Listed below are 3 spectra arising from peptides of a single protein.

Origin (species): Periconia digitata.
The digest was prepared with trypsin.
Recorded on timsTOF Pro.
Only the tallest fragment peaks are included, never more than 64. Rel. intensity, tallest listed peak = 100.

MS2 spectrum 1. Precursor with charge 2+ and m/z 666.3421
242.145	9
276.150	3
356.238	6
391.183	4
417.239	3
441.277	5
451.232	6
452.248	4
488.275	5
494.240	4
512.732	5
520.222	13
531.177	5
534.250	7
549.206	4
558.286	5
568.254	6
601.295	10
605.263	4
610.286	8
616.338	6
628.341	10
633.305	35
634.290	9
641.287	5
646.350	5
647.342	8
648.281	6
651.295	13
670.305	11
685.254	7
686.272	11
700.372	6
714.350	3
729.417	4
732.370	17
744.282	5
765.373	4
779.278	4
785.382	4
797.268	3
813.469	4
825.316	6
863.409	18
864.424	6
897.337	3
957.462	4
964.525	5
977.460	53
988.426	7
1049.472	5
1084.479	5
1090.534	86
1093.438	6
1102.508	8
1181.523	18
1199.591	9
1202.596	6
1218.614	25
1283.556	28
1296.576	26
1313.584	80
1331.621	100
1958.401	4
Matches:
- LQINMVIEDEK	confident
Labelled peaks:
242.145	9	b2
276.150	3	y2
356.238	6	unassigned
391.183	4	y3
417.239	3	unassigned
441.277	5	unassigned
451.232	6	unassigned
452.248	4	b4-NH3
488.275	5	unassigned
494.240	4	unassigned
512.732	5	unassigned
520.222	13	y4
531.177	5	unassigned
534.250	7	unassigned
549.206	4	unassigned
558.286	5	unassigned
568.254	6	unassigned
601.295	10	y10-NH3(2+)
605.263	4	unassigned
610.286	8	unassigned
616.338	6	unassigned
628.341	10	unassigned
633.305	35	y5
634.290	9	unassigned
641.287	5	unassigned
646.350	5	unassigned
647.342	8	unassigned
648.281	6	unassigned
651.295	13	unassigned
670.305	11	unassigned
685.254	7	unassigned
686.272	11	unassigned
700.372	6	unassigned
714.350	3	y6-H2O
729.417	4	unassigned
732.370	17	y6
744.282	5	unassigned
765.373	4	unassigned
779.278	4	unassigned
785.382	4	unassigned
797.268	3	unassigned
813.469	4	unassigned
825.316	6	unassigned
863.409	18	y7
864.424	6	unassigned
897.337	3	unassigned
957.462	4	unassigned
964.525	5	unassigned
977.460	53	y8
988.426	7	unassigned
1049.472	5	unassigned
1084.479	5	unassigned
1090.534	86	y9
1093.438	6	unassigned
1102.508	8	unassigned
1181.523	18	unassigned
1199.591	9	unassigned
1202.596	6	unassigned
1218.614	25	y10
1283.556	28	unassigned
1296.576	26	unassigned
1313.584	80	unassigned
1331.621	100	unassigned
1958.401	4	unassigned

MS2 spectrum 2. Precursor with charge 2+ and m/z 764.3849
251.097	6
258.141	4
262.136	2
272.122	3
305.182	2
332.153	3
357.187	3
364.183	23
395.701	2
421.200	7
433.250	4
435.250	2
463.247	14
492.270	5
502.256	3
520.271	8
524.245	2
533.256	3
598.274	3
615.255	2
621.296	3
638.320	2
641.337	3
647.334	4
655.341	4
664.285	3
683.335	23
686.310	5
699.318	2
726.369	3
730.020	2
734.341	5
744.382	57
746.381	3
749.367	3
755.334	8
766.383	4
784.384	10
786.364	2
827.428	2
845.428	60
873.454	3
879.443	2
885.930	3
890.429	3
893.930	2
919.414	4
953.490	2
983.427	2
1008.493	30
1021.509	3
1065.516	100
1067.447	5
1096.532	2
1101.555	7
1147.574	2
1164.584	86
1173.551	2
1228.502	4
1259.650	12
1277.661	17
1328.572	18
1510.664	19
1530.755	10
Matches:
- SYIVGYTPSQADVK	confident
Labelled peaks:
251.097	6	b2
258.141	4	unassigned
262.136	2	unassigned
272.122	3	unassigned
305.182	2	unassigned
332.153	3	unassigned
357.187	3	unassigned
364.183	23	b3
395.701	2	unassigned
421.200	7	unassigned
433.250	4	unassigned
435.250	2	unassigned
463.247	14	b4
492.270	5	unassigned
502.256	3	b5-H2O
520.271	8	b5
524.245	2	y10-H2O(2+)
533.256	3	y10(2+)
598.274	3	int PSQADV
615.255	2	unassigned
621.296	3	unassigned
638.320	2	unassigned
641.337	3	unassigned
647.334	4	y6
655.341	4	a6
664.285	3	unassigned
683.335	23	b6
686.310	5	unassigned
699.318	2	unassigned
726.369	3	y7-H2O
730.020	2	unassigned
734.341	5	unassigned
744.382	57	y7
746.381	3	unassigned
749.367	3	unassigned
755.334	8	unassigned
766.383	4	b7-H2O
784.384	10	b7
786.364	2	unassigned
827.428	2	y8-H2O
845.428	60	y8
873.454	3	unassigned
879.443	2	unassigned
885.930	3	unassigned
890.429	3	unassigned
893.930	2	unassigned
919.414	4	unassigned
953.490	2	unassigned
983.427	2	unassigned
1008.493	30	y9
1021.509	3	unassigned
1065.516	100	y10
1067.447	5	unassigned
1096.532	2	b10
1101.555	7	unassigned
1147.574	2	y11-NH3
1164.584	86	y11
1173.551	2	unassigned
1228.502	4	unassigned
1259.650	12	y12-H2O
1277.661	17	y12
1328.572	18	unassigned
1510.664	19	unassigned
1530.755	10	unassigned

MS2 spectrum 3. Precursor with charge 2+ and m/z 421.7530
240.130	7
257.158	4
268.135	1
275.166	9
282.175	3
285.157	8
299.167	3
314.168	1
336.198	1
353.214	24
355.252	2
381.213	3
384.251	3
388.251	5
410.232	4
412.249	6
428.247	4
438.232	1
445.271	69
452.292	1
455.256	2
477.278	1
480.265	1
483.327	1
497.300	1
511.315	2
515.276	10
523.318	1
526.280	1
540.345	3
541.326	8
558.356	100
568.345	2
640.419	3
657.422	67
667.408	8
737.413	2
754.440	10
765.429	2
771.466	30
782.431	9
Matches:
- ANVIGIQK	confident
Labelled peaks:
240.130	7	unassigned
257.158	4	a3
268.135	1	unassigned
275.166	9	y2
282.175	3	unassigned
285.157	8	b3
299.167	3	int GIQ
314.168	1	unassigned
336.198	1	unassigned
353.214	24	unassigned
355.252	2	unassigned
381.213	3	b4-NH3
384.251	3	unassigned
388.251	5	y3
410.232	4	unassigned
412.249	6	int IGIQ
428.247	4	y4-NH3
438.232	1	b5-NH3
445.271	69	y4
452.292	1	unassigned
455.256	2	b5
477.278	1	unassigned
480.265	1	unassigned
483.327	1	unassigned
497.300	1	unassigned
511.315	2	unassigned
515.276	10	unassigned
523.318	1	unassigned
526.280	1	unassigned
540.345	3	a6
541.326	8	y5-NH3
558.356	100	y5
568.345	2	b6
640.419	3	unassigned
657.422	67	y6
667.408	8	unassigned
737.413	2	unassigned
754.440	10	y7-NH3
765.429	2	unassigned
771.466	30	y7
782.431	9	unassigned

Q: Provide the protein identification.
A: Elongation factor 1-beta (PDIGIT_LOCUS971, A0A9W4U0U8).

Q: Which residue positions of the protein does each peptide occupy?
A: SYIVGYTPSQADVK (23-36), ANVIGIQK (164-171), LQINMVIEDEK (191-201).

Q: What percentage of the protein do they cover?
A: The protein has 229 residues and they cover 33 of them (14%).